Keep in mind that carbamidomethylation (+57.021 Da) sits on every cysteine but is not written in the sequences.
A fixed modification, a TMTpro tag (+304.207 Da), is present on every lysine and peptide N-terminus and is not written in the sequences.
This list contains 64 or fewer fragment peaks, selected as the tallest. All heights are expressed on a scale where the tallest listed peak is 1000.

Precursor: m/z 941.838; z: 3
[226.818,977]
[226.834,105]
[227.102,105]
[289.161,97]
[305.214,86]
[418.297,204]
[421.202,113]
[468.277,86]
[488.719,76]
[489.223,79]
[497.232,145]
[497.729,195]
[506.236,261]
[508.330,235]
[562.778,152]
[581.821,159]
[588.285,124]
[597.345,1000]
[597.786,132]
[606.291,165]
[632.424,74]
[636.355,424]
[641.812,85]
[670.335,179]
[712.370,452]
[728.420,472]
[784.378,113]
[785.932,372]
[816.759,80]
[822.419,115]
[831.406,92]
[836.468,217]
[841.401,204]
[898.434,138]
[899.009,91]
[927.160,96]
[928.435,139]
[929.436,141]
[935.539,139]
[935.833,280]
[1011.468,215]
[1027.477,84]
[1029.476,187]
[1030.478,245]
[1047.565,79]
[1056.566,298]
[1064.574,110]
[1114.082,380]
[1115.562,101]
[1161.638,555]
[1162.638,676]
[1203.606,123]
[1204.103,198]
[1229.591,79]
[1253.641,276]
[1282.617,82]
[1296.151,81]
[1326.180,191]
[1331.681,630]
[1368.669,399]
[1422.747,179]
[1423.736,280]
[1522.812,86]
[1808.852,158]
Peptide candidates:
1) LTIQVRPPMDDLLEADDHTIAR (confidence 90%)
Modified residues: only the fixed ones; Chemical formula: C116[13C]7H204N32[15N]2O39S; Matched intensity: 38%; Precursor neutral mass: 2822.492 Da; Stretches of unproven order: T2-I3, Q4-R6, P7-D10, A15-D16, H18-R22
Ion assignments: 597.35 (y5) | 728.42 (b10++) | 712.37 (y6) | 1368.67 (y12) | 1114.08 (b17++) | 785.93 (b11++) | 1056.57 (b16++) | 935.83 (precursor-H2O+++) | 1253.64 (y11) | 508.33 (b6++) | 418.30 (b1) | 1204.10 (y21++ iso1) | 1808.85 (y16) | 898.43 (y8) | 1203.61 (y21++) | 899.01 (b13++) | 305.21 (tag ion) | 1027.48 (y9) | 1047.57 (b16-H2O++) | 632.42 (b3)
Likely also present: YSDNGSTLSAVNFPEVSLPLHGGR/3 at m/z 941.15, with 289.16 (y3) | 636.36 (y6) | 670.34 (b3) | 784.38 (b4) | 836.47 (y8) | 841.40 (b5) | 928.44 (b6) | 935.54 (y9) | 1029.48 (b7) | 1064.57 (y10) | 1161.64 (y11) | 1229.59 (b9) | 1422.75 (y13)

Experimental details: Cleaved with trypsin. The instrument used was Orbitrap Fusion Lumos.